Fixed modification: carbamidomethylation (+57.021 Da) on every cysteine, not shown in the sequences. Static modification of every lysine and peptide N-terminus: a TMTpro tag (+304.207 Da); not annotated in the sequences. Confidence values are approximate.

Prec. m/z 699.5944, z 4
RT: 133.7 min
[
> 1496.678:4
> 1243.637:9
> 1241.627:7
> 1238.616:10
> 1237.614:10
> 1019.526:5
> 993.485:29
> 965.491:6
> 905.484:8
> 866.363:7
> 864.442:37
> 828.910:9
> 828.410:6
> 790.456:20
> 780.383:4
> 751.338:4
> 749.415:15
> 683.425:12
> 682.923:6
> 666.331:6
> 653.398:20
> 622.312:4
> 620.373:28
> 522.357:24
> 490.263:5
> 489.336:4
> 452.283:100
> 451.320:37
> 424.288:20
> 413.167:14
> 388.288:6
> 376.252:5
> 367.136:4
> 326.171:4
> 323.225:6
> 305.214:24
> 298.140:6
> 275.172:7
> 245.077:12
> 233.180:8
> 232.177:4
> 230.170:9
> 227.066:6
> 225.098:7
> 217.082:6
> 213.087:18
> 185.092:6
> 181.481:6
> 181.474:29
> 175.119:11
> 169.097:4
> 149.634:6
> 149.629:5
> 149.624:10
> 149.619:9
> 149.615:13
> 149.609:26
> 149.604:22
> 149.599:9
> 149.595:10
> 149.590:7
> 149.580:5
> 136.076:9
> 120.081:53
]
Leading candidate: FPAEDEFPDLSSHNN(+0.98)HMAK
Posterior probability: 0.95
PTMs: deamidation on N15 | Molecular formula: C111[13C]14H185N27[15N]4O39S | Calculated monoisotopic mass: 2794.3518 Da | Precursor error: -1.2 ppm | Matched intensity: 66% | Cleavages seen: 14 of 18 | Source protein: Creatine kinase B-type (Ckb, Q04447) | Location: 14-32 | Protein's organism: Mus musculus | Observed mass: 2794.348 Da
Fragment matches: 120.081 -> immonium F; 169.097 -> int. PA; 185.092 -> int. PD-CO; 213.087 -> int. PD; 217.082 -> int. ED-CO; 225.098 -> int. SH; 227.066 -> int. ED-H2O; 245.077 -> int. ED; 298.140 -> int. PAE; 305.214 -> cleaved tag; 326.171 -> int. PDL; 367.136 -> int. HNN(+0.98); 413.167 -> int. PAED; 424.288 -> a1+; 451.320 -> y1+; 452.283 -> b1+; 522.357 -> y2+; 620.373 -> b3+; 622.312 -> y8++; 653.398 -> y3+; 749.415 -> b4+; 790.456 -> y4+; 828.410 -> y12++; 828.910 -> y12++ iso1; 864.442 -> b5+; 905.484 -> y5+; 965.491 -> a6+; 993.485 -> b6+; 1019.526 -> y6+; 1237.614 -> b8+; 1238.616 -> b8+ iso1

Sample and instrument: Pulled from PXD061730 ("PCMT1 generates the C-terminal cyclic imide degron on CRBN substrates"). The study's record names Homo sapiens and Mus musculus. The sample: run type: fraction series; material: hippocampus; tmt channels: wild type and Crbn knockout mice (4 each); fraction: 4. For digestion, trypsin was used. Mass spectrometer Orbitrap Eclipse, fragmentation HCD.